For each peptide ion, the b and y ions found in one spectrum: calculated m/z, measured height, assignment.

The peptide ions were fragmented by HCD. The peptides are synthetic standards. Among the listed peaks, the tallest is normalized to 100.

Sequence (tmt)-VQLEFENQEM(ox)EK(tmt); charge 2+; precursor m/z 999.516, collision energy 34
1669.794  5 y11 / 1622.757  3 b11 / 1541.735  5 y10 / 1428.651  7 y9 / 1346.679  28 b9
1299.609  13 y8 / 1217.636  23 b8 / 1152.540  8 y7 / 1089.578  26 b7 / 1023.498  12 y6
975.535  46 b6 / 909.455  6 y5 / 846.492  34 b5 / 835.401  2 y11^2 / 781.396  11 y4
699.424  89 b4 / 652.354  17 y3 / 570.381  51 b3 / 505.318  31 y2 / 457.297  100 b2
376.276  73 y1 / 329.239  100 b1

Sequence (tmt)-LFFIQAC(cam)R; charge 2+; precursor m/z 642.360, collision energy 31
1109.602  18 b7 / 949.571  31 b6 / 941.466  100 y7 / 878.534  48 b5 / 794.398  41 y6
750.475  54 b4 / 647.329  19 y5 / 637.391  65 b3 / 534.245  16 y4 / 490.323  43 b2
406.187  9 y3 / 343.254  82 b1 / 335.150  7 y2 / 175.119  55 y1

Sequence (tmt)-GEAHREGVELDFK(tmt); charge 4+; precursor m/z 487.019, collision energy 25
751.455  4 y4 / 711.862  68 b11^2 / 654.349  23 b10^2 / 638.371  36 y3 / 597.807  100 b9^2
533.286  15 b8^2 / 523.933  1 b12^3 / 523.344  50 y2 / 487.271  14 b3 / 483.751  3 b7^2
474.911  63 b11^3 / 455.241  1 b6^2 / 436.568  13 b10^3 / 416.234  4 b2 / 398.874  32 b9^3
390.719  2 b5^2 / 376.276  62 y1 / 355.859  3 b8^3 / 322.837  1 b7^3 / 319.689  3 y3^2
262.176  18 y2^2

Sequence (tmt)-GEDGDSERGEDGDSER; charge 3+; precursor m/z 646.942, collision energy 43
919.384  12 b7 / 882.853  10 b15^2 / 864.333  31 y8 / 818.332  10 b14^2 / 807.312  6 y7
790.342  19 b6 / 774.816  55 b13^2 / 717.303  11 b12^2 / 704.782  26 y13^2 / 703.310  72 b5
688.792  43 b11^2 / 678.269  19 y6 / 618.758  48 y11^2 / 588.283  15 b4 / 575.242  4 y10^2
563.242  65 y5 / 538.246  10 b8^2 / 531.261  53 b3 / 510.721  9 y9^2 / 506.221  4 y4
416.234  17 b2 / 391.194  100 y3 / 304.162  8 y2 / 287.192  7 b1 / 175.119  87 y1

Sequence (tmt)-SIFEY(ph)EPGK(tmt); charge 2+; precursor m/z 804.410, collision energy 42
1178.533  2 y7 / 1078.470  5 b6 / 1031.465  1 y6 / 949.427  7 b5 / 902.422  4 y5
706.397  28 b4 / 659.393  7 y4 / 577.355  21 b3 / 530.350  94 y3 / 433.297  13 y2
430.286  47 b2 / 376.276  32 y1 / 317.202  100 b1

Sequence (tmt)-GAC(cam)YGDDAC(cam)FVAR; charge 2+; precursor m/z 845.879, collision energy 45
1199.466  5 b9 / 1173.499  2 y10 / 1039.435  16 b8 / 1010.436  5 y9 / 968.398  76 b7
853.371  29 b6 / 838.388  16 y7 / 738.344  10 b5 / 723.361  49 y6 / 681.323  23 b4
652.324  7 y5 / 518.259  78 b3 / 492.293  12 y4 / 358.229  36 b2 / 345.224  9 y3
287.192  50 b1 / 246.156  18 y2 / 175.119  100 y1

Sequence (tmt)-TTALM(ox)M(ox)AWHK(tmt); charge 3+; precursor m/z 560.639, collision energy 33
1167.574  2 b8 / 981.495  7 b7 / 917.486  17 y5 / 910.458  3 b6 / 770.451  8 y4
763.422  16 b5 / 699.414  39 y3 / 652.820  2 b9^2 / 616.387  34 b4 / 589.307  2 y7^2
532.765  2 y6^2 / 513.335  100 y2 / 503.303  20 b3 / 459.247  13 y5^2 / 432.266  2 b2
385.729  10 y4^2 / 376.276  67 y1 / 350.211  30 y3^2 / 331.218  3 b1 / 257.171  60 y2^2